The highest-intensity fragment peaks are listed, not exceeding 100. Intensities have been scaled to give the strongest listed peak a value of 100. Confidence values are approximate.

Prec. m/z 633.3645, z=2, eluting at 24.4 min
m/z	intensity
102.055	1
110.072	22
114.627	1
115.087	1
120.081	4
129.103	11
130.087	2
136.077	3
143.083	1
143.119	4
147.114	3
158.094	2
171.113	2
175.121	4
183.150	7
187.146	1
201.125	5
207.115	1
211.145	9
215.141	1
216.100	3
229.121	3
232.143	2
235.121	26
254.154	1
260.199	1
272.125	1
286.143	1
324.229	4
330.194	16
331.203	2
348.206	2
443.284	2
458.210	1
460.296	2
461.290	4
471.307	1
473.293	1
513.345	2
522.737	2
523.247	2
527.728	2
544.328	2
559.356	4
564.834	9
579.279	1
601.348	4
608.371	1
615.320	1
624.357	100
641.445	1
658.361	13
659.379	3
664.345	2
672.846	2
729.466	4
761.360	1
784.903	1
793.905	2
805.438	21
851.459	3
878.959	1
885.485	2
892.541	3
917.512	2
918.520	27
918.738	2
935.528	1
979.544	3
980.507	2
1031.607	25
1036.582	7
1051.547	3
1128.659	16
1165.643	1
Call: HPLLFGGAAAVGR
Certainty: very high, 99%
Chemical formula: C58H92N18O14
Monoisotopic mass: 1264.7040 Da
Explained intensity: 76%
Cleavages seen: 10 of 12
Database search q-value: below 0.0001
Labelled peaks:
175.12 → y1 +R
232.14 → y2 +G
473.29 → y5 +AAV
544.33 → y6 +A
601.35 → y7 +G
658.36 → y8 +G
805.44 → y9 +F
918.52 → y10 +L
1031.61 → y11 +L
1128.66 → y12 +P
564.83 → y12++
235.12 → b2 +HP
348.21 → b3 +L
461.29 → b4 +L
158.09 → y1-NH3
330.19 → b3-H2O
443.28 → b4-H2O
917.51 → b10-H2O
624.36 → parent-H2O++
115.09 → int AA-CO
143.08 → int AA
143.12 → int AV-CO
171.11 → int AV
183.15 → int PL-CO
211.15 → int PL
324.23 → int PLL
110.07 → immonium H
120.08 → immonium F

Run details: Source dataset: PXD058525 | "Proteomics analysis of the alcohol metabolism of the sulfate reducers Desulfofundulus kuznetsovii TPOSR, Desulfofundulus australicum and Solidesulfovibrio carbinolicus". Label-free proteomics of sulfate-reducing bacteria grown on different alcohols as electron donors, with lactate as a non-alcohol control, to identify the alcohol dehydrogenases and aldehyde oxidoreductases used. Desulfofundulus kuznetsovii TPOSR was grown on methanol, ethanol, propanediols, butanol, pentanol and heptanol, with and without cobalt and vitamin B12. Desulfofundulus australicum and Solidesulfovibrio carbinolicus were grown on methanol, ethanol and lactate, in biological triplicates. Experimental condition: material: cells; genotype: wild type; treatment: electron donor: methanol; dose: 20 mM; medium: sulfate basal medium with cobalt and vitamin B12; time: mid-exponential phase. Peptides were produced with trypsin as the protease. Mass spectrometer: Orbitrap Exploris 480. Fragmentation method: HCD.